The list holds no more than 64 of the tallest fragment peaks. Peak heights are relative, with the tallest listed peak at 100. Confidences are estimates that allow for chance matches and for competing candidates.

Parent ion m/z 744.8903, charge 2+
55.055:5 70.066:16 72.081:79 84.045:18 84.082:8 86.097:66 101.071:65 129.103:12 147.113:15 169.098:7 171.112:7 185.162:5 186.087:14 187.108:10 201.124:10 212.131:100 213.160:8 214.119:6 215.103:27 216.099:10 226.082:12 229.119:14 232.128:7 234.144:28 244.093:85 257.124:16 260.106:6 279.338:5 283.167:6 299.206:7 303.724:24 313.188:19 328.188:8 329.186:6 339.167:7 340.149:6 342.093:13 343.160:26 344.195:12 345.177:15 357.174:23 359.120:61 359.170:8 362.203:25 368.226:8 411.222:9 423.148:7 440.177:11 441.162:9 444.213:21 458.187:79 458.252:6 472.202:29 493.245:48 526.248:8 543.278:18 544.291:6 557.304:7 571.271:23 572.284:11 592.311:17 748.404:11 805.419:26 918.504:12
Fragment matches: y1 147.113; y2 234.144; y3 362.203; y4 493.245; y5 592.311; y7 748.404; y8 805.419; y9 918.504; b2 215.103; b3 343.160; b4 458.187; b5 571.271; y1-H2O 129.103; y3-H2O 344.195; y3-NH3 345.177; b4-H2O 440.177; b4-NH3 441.162; a2 187.108; a5 543.278; internal-IG 171.112; internal-DI-CO 201.124; internal-GGV 214.119; internal-QS 216.099; internal-DI 229.119; internal-DQ 244.093; internal-MQ 260.106; internal-GGVV 313.188; internal-QDI 357.174; internal-DQD 359.120; internal-DQDI 472.202; imm. V 72.081; imm. Q-NH3 84.045; imm. K-NH3 84.082; imm. L/I 86.097; imm. Q 101.071
Sequences that fit:
  VDQDIIGGVVMQSK, 99%
PTMs: none | Precursor mass error: +0.4 ppm | Cleavages seen: 11 of 13 | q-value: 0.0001 | Protein: ATP synthase subunit delta (atpH, A0A3F3HAQ3) | Position in protein: 146-159 | Neutral mass: 1487.766 Da

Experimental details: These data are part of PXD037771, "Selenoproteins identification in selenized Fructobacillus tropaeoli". The sample was sourced from Fructobacillus tropaeoli. Experimental condition: strain: CRL 2034; material: cell-free extract; medium: MRSf; time: 24 h growth; extract: size-exclusion chromatography selenium peak fraction, trypsin digest. For digestion, trypsin was used. The measurements used Q Exactive HF as the mass spectrometer and HCD for fragmentation.